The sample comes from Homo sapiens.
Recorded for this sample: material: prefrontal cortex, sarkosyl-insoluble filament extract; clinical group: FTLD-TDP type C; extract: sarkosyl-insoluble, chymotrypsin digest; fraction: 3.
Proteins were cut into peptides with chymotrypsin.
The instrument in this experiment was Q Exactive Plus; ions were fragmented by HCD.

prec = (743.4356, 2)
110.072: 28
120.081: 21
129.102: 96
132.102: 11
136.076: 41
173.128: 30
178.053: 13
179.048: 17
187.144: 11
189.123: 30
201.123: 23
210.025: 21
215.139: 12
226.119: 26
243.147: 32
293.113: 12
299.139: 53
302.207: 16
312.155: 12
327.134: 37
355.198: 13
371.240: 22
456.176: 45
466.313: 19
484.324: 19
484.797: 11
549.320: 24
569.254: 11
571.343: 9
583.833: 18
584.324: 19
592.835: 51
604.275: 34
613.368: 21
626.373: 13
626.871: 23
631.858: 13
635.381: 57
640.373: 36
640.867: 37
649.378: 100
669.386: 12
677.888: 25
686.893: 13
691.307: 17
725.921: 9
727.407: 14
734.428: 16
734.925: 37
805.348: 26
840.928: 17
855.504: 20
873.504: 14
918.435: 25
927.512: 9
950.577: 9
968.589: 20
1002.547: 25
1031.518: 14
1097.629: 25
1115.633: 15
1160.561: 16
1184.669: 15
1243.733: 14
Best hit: KNKIENKIESIGL
P(correct): 99%
Theoretical neutral mass: 1484.8562 Da
Precursor mass error: +0.3 ppm
Backbone bonds with an ion: 11 of 12
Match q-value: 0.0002
Ion assignments: y1 = 132.102; int(SI-CO) = 173.128; y2 = 189.123; int(SI) = 201.123; b2-NH3 = 226.119; b2 = 243.147; y3 = 302.207; b3 = 371.240; b4-H2O = 466.313; b4 = 484.324; b8^2 = 484.797; b9^2 = 549.320; b10-H2O^2 = 583.833; b10-NH3^2 = 584.324; b10^2 = 592.835; b5 = 613.368; b11-H2O^2 = 640.373; b11-NH3^2 = 640.867; b11^2 = 649.378; b12^2 = 677.888; b6 = 727.407; prec-H2O^2 = 734.428; prec-NH3^2 = 734.925; b7 = 855.504; y8 = 873.504; b8-H2O = 950.577; b8 = 968.589; y9 = 1002.547; b9 = 1097.629; y10 = 1115.633; b10 = 1184.669; y11 = 1243.733